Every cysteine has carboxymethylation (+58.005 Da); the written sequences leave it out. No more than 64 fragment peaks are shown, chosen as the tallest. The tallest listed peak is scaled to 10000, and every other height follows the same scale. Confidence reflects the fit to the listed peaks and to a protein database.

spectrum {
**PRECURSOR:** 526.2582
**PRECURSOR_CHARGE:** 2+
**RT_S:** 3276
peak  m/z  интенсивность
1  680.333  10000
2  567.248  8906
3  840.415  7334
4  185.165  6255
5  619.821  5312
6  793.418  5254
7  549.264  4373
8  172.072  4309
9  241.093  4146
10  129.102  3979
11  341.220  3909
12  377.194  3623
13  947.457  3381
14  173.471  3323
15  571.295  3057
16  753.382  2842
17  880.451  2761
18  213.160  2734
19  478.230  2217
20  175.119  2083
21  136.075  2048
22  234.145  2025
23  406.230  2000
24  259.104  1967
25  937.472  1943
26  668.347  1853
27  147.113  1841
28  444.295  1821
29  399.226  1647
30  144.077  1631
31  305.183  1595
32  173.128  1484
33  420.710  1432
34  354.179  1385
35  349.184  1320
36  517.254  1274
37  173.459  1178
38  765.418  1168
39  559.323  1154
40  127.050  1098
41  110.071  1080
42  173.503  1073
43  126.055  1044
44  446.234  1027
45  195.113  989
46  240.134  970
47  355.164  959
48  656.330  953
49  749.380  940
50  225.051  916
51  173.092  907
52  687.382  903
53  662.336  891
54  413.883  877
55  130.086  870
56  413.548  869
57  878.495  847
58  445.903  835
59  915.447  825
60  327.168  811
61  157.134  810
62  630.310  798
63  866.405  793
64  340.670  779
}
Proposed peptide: NGSLICTASK, probability 0.99
PTMs: only the fixed ones
Elemental formula: C42H74N12O17S
Monoisotopic mass: 1050.5016 Da
Error: +0.3 ppm
Explained intensity: 40%
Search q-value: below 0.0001
From protein: Coronin-1C (CORO1C, Q9ULV4)
Position in protein: 185-194
Protein's organism: Homo sapiens
Ions assigned:
y_1 147.113
y_2 234.145
y_3 305.183
y_4 406.230
y_5 567.248
y_6 680.333
y_6++ 340.670
y_7 793.418
y_8 880.451
y_9 937.472
b_2 172.072
b_3 259.104
y_1-H2O 129.102
y_1-NH3 130.086
b_3-H2O 241.093
b_4-H2O 354.179
b_4-NH3 355.164
a_2 144.077
parent-H2O++ 517.254

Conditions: The sample derives from Homo sapiens. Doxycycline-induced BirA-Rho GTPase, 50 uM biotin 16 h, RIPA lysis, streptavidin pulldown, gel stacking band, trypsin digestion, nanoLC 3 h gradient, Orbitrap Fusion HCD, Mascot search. Conditions of this sample: material: immortalized podocytes, streptavidin pulldown; treatment: BioID bait Cdc42; genotype: wild type. Peptides were produced with trypsin as the protease. Instrument of acquisition: Orbitrap Fusion.